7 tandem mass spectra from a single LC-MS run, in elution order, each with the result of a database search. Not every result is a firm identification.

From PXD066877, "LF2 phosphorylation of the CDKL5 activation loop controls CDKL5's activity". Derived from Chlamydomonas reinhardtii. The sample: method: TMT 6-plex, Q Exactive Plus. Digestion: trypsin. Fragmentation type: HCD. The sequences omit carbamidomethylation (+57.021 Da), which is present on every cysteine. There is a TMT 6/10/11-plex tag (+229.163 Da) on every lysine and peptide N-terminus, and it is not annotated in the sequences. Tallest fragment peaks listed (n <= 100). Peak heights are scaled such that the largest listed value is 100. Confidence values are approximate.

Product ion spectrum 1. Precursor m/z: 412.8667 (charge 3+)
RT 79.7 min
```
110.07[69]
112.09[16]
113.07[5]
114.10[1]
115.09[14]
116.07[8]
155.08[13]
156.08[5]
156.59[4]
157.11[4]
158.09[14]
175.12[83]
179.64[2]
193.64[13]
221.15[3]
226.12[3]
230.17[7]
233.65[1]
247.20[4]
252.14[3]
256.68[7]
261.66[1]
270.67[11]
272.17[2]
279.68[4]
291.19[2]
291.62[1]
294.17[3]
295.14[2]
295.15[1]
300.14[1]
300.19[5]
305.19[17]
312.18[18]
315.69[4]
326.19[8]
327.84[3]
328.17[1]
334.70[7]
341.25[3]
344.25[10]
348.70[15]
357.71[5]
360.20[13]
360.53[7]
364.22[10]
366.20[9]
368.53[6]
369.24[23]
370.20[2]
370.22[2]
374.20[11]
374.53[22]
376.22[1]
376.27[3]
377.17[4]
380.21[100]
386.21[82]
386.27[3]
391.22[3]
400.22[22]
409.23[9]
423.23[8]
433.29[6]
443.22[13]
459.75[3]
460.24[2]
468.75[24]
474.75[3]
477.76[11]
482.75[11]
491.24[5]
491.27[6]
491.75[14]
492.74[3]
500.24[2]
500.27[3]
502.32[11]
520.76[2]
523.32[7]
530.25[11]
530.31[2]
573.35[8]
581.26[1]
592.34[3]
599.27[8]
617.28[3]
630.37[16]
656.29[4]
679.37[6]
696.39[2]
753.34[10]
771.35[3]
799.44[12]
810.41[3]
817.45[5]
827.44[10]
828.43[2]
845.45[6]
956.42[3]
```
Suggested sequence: RPGS[Phospho]SMHR, confident, 98%
Peak assignments:
parent-H3PO4+++ 380.21
y1 175.12
H immonium 110.07
y2 312.18
b4-H3PO4++ 305.19
R-NH3 immonium 112.09
b5-H3PO4++ 348.70
y1-NH3 158.09
b1++ 193.64
internal PG 155.08
y3 443.22
b7-H3PO4++ 482.75
b3++ 270.67
y4 530.25
b6-H3PO4 827.44
y7-H3PO4 753.34
y5-H3PO4 599.27
b3-NH3 523.32
whole tag 230.17
y6-H3PO4 656.29
y7-H3PO4++ 377.17
y2++ 156.59
y1-H2O 157.11
b1 386.27
y2-H2O 294.17
b5-H3PO4 696.39
y5-H3PO4++ 300.14
y2-NH3 295.15
b2-NH3++ 233.65

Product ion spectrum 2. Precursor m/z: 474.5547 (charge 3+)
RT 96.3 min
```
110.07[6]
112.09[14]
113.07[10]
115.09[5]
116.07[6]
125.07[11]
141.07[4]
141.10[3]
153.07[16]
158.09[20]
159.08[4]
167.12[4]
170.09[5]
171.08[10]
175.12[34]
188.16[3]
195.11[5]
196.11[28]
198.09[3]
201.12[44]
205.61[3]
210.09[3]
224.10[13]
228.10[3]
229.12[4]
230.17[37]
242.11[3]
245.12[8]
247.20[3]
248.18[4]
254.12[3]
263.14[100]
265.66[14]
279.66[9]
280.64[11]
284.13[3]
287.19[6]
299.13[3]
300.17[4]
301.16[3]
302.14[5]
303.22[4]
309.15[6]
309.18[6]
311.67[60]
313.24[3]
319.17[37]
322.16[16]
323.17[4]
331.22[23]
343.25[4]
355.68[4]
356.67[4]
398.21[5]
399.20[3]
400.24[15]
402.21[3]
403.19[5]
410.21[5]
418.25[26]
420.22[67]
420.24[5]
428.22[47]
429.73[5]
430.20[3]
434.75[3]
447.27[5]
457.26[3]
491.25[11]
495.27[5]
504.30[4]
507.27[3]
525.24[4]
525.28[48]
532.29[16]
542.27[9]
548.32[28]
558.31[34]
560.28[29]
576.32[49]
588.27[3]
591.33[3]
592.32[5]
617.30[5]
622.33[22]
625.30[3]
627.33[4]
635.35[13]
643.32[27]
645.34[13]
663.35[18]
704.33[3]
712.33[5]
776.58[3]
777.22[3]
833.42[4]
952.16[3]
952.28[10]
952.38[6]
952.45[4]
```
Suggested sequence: TSGTSTS[Phospho]ATGSR, confident, 98%
Peak assignments:
y4 420.22
b4 576.32
whole tag 230.17
y3 319.17
b4-H2O 558.31
y1 175.12
y6-H3PO4 560.28
a4 548.32
b2 418.25
b1 331.22
y1-NH3 158.09
b5 663.35
b2-H2O 400.24
R-NH3 immonium 112.09
b5-H2O 645.34
a5 635.35
y5 491.25
y6-H3PO4++ 280.64
y2-NH3 245.12
y3-NH3 302.14
a3 447.27
y4-NH3 403.19
b7-H3PO4 833.42
a1 303.22
y3-H2O 301.16
b3-H2O 457.26
y4-H2O 402.21

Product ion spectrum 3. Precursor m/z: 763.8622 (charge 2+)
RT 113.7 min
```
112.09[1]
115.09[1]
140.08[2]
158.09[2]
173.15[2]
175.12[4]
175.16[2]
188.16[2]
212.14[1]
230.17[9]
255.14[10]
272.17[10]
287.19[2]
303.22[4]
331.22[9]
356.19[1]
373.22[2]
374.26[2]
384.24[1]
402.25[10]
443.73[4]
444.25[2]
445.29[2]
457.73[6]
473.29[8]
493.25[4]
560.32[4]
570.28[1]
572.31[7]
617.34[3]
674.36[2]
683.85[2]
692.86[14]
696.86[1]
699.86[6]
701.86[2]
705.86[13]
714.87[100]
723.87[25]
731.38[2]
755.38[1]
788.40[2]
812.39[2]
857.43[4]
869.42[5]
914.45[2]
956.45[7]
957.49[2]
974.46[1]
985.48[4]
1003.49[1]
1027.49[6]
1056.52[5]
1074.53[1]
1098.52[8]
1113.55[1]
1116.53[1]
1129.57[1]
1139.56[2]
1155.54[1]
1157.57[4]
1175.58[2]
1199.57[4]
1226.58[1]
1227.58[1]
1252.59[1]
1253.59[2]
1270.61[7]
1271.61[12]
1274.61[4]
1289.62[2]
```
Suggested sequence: TAASGGGGS[Phospho]GAATPR, confident, 99%
Peak assignments:
parent-H3PO4++ 714.87
y2 272.17
y2-NH3 255.14
b2 402.25
whole tag 230.17
b1 331.22
b3 473.29
y14-H3PO4 1098.52
y6 572.31
y12-H3PO4 956.45
y13-H3PO4 1027.49
b12-H3PO4 1056.52
y11-H3PO4 869.42
b13-H3PO4 1157.57
a1 303.22
y1 175.12
b11-H3PO4 985.48
b4 560.32
b9-H3PO4 857.43
b5 617.34
b6 674.36
b7 731.38
b8 788.40
y3 373.22
b10-H3PO4 914.45
a2 374.26
y10-H3PO4 812.39
a3 445.29
y1-NH3 158.09
y4 444.25
y9-H3PO4 755.38
y3-NH3 356.19
b2-H2O 384.24
R-NH3 immonium 112.09

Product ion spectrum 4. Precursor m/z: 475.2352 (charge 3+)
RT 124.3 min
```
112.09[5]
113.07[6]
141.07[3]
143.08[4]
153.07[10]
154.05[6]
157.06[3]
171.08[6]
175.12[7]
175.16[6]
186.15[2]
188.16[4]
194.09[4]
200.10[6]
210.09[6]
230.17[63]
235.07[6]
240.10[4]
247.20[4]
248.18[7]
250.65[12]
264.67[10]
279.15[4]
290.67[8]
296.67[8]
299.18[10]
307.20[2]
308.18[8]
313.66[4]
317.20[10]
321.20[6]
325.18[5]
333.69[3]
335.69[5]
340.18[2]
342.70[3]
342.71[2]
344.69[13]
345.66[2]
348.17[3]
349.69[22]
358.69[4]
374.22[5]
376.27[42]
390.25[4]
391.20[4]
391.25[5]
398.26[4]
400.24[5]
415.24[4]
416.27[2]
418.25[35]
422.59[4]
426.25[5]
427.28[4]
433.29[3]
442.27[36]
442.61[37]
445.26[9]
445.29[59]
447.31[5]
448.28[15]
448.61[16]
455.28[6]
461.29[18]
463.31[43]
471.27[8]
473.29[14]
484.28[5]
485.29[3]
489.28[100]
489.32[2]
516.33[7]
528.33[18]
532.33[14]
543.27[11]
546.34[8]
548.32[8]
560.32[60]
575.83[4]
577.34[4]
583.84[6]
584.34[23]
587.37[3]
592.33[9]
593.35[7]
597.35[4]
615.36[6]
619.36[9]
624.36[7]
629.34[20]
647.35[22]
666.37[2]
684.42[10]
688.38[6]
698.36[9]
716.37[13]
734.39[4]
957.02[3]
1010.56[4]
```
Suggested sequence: STAASSM[Oxidation]S[Phospho]K, confident, 99%
Peak assignments:
b3 489.28
whole tag 230.17
b4 560.32
y2-H3PO4 445.29
y1 376.27
b2 418.25
b5 647.35
b5-H2O 629.34
a3 461.29
a4 532.33
b6-H2O 716.37
y2 543.27
b1 317.20
a5 619.36
y3-H3PO4 592.33
y3-H3PO4++ 296.67
b3-H2O 471.27
b2-H2O 400.24
a2 390.25
y3-CH4SO++ 313.66
b6 734.39
y4-H3PO4++ 340.18
y3++ 345.66

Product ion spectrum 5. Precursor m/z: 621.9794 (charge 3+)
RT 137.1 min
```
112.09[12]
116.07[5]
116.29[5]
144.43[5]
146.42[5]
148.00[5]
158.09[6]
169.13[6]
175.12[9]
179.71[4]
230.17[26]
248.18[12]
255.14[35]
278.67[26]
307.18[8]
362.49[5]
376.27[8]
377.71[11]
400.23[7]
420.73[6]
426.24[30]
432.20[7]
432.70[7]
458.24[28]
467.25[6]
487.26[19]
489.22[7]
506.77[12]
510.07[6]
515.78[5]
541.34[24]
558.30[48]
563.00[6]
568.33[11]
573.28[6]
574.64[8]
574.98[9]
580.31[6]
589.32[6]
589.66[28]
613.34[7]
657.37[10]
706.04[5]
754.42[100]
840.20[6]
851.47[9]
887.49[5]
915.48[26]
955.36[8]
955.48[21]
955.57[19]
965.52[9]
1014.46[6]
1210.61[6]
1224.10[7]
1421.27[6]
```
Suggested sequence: RTS[Phospho]GSTGGPPVASGAPR, leaning, 75%; alternatively RT[Phospho]SGSTGGPPVASGAPR, doubtful, 20%
Peak assignments for the first candidate:
y8 754.42
y6 558.30
y2-NH3 255.14
y9++ 426.24
b8-H3PO4++ 458.24
b3-H3PO4++ 278.67
whole tag 230.17
b8-H3PO4 915.48
y5 487.26
b9-H3PO4++ 506.77
R-NH3 immonium 112.09
y8++ 377.71
y7 657.37
y1 175.12
y11 965.52
y9 851.47
b4-H3PO4++ 307.18
y4 400.23
y14 1210.61
y1-NH3 158.09
parent-H3PO4+++ 589.32

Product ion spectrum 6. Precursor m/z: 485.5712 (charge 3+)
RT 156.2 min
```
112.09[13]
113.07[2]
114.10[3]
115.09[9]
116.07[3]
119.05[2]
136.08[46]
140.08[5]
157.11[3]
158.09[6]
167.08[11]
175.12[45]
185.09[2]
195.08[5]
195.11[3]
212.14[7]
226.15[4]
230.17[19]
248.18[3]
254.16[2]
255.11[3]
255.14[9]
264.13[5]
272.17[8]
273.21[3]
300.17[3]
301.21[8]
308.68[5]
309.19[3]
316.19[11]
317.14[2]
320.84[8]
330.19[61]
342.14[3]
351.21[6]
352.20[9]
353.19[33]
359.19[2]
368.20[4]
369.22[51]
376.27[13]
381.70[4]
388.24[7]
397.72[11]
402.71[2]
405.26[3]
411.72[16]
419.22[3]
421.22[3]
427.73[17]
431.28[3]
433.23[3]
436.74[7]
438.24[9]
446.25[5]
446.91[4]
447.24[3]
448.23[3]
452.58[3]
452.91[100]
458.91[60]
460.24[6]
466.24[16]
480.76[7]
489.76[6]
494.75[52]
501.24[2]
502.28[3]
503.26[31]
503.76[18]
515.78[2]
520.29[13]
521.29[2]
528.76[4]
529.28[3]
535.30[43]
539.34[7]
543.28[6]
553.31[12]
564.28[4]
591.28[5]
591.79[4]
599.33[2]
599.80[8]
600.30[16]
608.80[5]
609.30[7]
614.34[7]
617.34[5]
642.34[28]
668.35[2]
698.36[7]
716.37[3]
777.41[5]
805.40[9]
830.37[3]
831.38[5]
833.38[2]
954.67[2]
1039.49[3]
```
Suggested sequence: ASDRYPS[Phospho]PPR, confident, 99%
Peak assignments:
parent-H3PO4+++ 452.91
b4++ 330.19
b7-H3PO4++ 494.75
y3 369.22
Y immonium 136.08
y1 175.12
y5-H3PO4 535.30
b3 503.26
b4-NH3 642.34
whole tag 230.17
y7-H3PO4++ 427.73
b5++ 411.72
R-NH3 immonium 112.09
b5-NH3 805.40
y4-H3PO4 438.24
y3-NH3 352.20
y2-NH3 255.14
b1 301.21
y2 272.17
b2 388.24
y6-H3PO4 698.36
b6++ 460.24
y3-H2O 351.21
b8-H3PO4++ 543.28
y1-NH3 158.09
y9-H3PO4++ 528.76
y1-H2O 157.11
a1 273.21
internal PP 195.11
y2-H2O 254.16
b5-H2O++ 402.71
y5++ 317.14

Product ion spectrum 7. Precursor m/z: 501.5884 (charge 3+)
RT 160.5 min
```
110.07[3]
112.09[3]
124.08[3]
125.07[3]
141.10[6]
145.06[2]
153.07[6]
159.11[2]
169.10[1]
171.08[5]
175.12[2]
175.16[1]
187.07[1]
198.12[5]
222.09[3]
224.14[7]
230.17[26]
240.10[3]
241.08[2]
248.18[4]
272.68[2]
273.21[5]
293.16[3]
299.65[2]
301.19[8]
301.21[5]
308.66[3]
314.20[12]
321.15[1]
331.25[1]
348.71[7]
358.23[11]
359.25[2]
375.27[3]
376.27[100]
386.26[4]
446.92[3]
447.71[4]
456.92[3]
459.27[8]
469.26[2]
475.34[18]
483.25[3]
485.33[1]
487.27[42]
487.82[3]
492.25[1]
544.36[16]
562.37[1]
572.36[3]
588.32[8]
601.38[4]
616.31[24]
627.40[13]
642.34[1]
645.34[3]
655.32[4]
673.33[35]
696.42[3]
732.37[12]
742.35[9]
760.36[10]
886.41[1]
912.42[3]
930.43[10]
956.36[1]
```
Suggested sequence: AGEEGSTS[Phospho]VK, fairly confident, 95%
Peak assignments:
y1 376.27
b3 487.27
b5 673.33
whole tag 230.17
b4 616.31
y2 475.34
y3-H3PO4 544.36
a6 732.37
b2 358.23
b8-H3PO4 930.43
b6 760.36
b6-H2O 742.35
a3 459.27
a4 588.32
b1 301.21
a1 273.21
b5-H2O 655.32
a5 645.34
b3-H2O 469.26
internal GS 145.06
y3-H3PO4++ 272.68
y1-NH3 359.25
internal GE 187.07
y3 642.34